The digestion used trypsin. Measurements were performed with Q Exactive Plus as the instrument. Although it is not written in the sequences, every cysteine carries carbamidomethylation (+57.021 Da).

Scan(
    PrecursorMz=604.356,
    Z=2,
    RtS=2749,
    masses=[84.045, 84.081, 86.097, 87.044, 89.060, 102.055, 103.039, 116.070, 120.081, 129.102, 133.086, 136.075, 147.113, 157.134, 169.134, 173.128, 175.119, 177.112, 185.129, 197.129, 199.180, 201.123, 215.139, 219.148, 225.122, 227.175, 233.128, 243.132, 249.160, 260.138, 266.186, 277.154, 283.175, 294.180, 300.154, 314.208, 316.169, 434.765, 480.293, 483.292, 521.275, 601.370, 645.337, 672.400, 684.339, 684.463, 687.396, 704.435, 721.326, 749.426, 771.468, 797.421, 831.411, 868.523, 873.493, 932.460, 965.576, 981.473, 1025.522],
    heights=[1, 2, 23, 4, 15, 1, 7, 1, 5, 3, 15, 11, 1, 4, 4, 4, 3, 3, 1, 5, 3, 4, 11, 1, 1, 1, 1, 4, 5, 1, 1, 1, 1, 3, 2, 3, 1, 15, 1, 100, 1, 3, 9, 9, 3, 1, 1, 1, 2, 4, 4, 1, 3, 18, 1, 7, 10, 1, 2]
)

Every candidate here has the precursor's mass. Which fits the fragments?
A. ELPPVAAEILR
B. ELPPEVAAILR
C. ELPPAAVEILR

A (ELPPVAAEILR). Matched ions (b and y): 9 for A, 7 for B and 7 for C.

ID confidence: 0.99
Interpreted peaks: {"483.292": "y9^2+", "86.097": "imm(L/I)", "868.523": "y8", "434.765": "y8^2+", "215.139": "a2", "965.576": "y9", "672.400": "y6", "197.129": "int PV", "169.134": "int PV-CO", "243.132": "b2", "771.468": "y7", "175.119": "y1", "199.180": "int IL-CO", "601.370": "y5", "294.180": "int PPV", "102.055": "a1", "227.175": "int IL", "225.122": "b2-H2O", "84.045": "imm(E-H2O)"}